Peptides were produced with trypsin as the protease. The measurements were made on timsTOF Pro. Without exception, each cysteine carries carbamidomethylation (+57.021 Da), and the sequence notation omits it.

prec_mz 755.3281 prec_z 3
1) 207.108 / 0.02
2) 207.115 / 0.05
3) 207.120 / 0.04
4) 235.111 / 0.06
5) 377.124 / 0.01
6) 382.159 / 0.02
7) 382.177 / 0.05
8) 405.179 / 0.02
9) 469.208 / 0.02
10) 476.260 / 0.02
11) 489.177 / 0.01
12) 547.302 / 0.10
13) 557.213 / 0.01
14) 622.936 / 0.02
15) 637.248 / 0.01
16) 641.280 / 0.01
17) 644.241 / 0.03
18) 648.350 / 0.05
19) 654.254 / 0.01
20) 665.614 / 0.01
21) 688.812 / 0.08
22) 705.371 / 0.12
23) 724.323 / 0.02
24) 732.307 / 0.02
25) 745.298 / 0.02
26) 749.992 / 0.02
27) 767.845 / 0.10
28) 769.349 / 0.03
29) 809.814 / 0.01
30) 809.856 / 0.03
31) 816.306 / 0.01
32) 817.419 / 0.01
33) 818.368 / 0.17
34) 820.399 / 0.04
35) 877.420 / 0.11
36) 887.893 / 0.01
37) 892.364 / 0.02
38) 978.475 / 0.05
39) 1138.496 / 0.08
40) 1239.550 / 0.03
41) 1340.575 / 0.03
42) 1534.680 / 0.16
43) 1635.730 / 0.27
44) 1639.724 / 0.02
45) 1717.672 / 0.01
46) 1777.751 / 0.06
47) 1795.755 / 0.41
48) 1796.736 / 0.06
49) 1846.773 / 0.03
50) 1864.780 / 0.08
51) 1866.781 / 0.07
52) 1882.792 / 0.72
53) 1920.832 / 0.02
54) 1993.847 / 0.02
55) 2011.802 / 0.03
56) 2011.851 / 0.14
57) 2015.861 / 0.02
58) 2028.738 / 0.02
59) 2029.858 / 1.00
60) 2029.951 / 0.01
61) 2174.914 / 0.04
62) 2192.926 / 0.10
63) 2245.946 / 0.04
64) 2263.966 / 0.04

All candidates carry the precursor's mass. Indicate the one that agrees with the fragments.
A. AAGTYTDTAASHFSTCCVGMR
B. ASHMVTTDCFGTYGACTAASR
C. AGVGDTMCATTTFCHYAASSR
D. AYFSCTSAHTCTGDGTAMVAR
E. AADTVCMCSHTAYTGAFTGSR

D (AYFSCTSAHTCTGDGTAMVAR). Matched b and y ions by option: 1 for A, 1 for B, 2 for C, 23 for D and 1 for E.

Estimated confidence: 0.99
Annotation: 2029.858 = y19; 1882.792 = y18; 1795.755 = y17; 1635.730 = y16; 818.368 = y16^2; 1534.680 = y15; 2011.851 = y19-H2O; 705.371 = y7; 877.420 = y9; 2192.926 = y20; 767.845 = y15^2; 547.302 = y5; 688.812 = y13^2; 1864.780 = y18-H2O; 1138.496 = y11; 235.111 = b2; 1777.751 = y17-H2O; 978.475 = y10; 382.177 = b3; 648.350 = y6; 207.115 = a2; 2263.966 = parent; 2174.914 = y20-H2O; 820.399 = y8; 809.856 = y16-NH3^2; 1239.550 = y12; 469.208 = b4; 724.323 = y14^2; 476.260 = y4; 1717.672 = b16